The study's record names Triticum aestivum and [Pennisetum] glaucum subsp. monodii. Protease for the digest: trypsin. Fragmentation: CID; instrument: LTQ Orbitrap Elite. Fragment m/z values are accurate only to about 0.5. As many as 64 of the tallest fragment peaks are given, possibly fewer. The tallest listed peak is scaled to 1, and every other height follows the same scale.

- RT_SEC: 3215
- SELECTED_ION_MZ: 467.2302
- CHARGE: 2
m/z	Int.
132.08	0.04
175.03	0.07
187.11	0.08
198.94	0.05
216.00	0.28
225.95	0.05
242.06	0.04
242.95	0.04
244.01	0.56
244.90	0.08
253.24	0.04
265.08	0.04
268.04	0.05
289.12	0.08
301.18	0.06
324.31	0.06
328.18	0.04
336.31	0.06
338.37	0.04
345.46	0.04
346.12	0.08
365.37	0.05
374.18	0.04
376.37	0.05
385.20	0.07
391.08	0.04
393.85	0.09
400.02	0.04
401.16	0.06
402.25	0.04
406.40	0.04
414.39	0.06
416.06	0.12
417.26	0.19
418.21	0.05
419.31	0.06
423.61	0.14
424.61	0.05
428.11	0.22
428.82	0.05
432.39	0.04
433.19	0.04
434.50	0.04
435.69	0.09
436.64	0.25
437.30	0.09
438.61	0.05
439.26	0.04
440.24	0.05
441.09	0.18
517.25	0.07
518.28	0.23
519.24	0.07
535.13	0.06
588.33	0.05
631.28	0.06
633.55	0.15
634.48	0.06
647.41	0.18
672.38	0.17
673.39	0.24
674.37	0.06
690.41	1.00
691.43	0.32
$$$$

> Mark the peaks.
175.03 = y1 | 216.00 = a2 | 244.01 = b2 | 301.18 = b3 | 328.18 = y2-H2O | 346.12 = y2 | 416.06 = b4 | 417.26 = y3 | 418.21 = y3 isotope | 517.25 = b5 | 518.28 = y4 | 519.24 = y4 isotope | 588.33 = b6 | 633.55 = y5 | 634.48 = y5 isotope | 672.38 = y6-H2O | 673.39 = y6-NH3 | 674.37 = y6-NH3 isotope | 690.41 = y6 | 691.43 = y6 isotope

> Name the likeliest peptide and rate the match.
1. GWGDTAK[Carbamyl]R - 90%

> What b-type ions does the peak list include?
b2, b3, b4, b5 and b6.

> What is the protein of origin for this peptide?
Sucrose synthase (LOC123165873, A0A3B6TB41, Triticum aestivum), residues 236 to 243; it is shared, with other genes numbering 4.

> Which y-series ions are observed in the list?
y1, y2, y3, y4, y5 and y6.

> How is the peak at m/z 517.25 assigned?
That's b5 at m/z 517.25, in other words the first 5 residues (GWGDT), charge 1+.